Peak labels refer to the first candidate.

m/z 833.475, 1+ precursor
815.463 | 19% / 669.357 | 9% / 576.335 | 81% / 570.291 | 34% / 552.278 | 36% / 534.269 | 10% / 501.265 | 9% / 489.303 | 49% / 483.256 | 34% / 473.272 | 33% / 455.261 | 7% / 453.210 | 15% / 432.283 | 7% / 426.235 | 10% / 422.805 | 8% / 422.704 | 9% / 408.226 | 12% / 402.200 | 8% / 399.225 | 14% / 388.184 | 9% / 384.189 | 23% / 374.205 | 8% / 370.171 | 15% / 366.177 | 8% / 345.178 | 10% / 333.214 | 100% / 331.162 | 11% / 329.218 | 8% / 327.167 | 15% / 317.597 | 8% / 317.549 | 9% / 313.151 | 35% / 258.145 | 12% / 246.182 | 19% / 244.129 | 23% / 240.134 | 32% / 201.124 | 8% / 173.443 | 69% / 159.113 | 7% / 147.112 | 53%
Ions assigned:
y1: 147.112
SI internal: 201.124
SGV internal: 244.129
y2: 246.182
b3: 258.145
b4-H2O: 327.167
SGVS internal: 331.162
y3: 333.214
b4: 345.178
a5: 374.205
b5-H2O: 384.189
b5: 402.200
y4: 432.283
a6: 473.272
b6-H2O: 483.256
y5: 489.303
b6: 501.265
b7-H2O: 570.291
y6: 576.335
b8-H2O: 669.357
precursor-H2O: 815.463
Hits:
  GSISGVSVK | 99%
Modifications: none | Elemental formula: C35H64N10O13 | Calculated monoisotopic mass: 832.4654 Da | Bond coverage: 6 of 8 | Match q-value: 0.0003 | From protein: Protein cordon-bleu (COBL, O75128) | Species: Homo sapiens | Observed mass: 832.468 Da

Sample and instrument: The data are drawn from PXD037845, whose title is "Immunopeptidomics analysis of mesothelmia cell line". The sample is from Homo sapiens. The experiment did not involve protease digestion of the sample. Instrument: Orbitrap Fusion.